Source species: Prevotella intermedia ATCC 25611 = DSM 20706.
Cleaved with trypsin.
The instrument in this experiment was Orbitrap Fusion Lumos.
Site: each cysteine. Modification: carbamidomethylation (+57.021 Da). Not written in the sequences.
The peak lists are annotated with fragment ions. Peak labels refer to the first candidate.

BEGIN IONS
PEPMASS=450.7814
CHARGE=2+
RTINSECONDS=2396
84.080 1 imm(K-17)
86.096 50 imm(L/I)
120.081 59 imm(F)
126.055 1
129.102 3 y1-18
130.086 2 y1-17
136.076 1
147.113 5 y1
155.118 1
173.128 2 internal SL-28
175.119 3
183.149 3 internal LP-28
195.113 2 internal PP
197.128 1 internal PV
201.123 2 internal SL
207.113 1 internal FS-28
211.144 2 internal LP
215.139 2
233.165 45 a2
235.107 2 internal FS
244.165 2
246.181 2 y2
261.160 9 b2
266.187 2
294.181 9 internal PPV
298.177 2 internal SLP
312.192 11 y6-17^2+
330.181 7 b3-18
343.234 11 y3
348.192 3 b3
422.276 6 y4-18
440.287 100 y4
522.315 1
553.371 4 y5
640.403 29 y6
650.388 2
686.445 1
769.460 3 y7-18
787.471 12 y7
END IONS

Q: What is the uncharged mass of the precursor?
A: Take the m/z, subtract 1.00728, multiply what remains by 2, and you get 899.548 Da.

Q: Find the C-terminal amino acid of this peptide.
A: That is lysine (K).

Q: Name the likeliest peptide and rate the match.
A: LFSLPPVK 99%

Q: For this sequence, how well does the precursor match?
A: m/z calculated: 450.7813. Resulting error: +0.2 ppm.

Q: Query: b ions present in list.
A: b2 and b3.

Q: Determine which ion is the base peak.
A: mz=440.287; ion=y4; description=the last 4 residues (PPVK), charge 1+

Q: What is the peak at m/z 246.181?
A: m/z 246.181 is assigned as y2, that is, the last 2 residues (VK), charge 1+.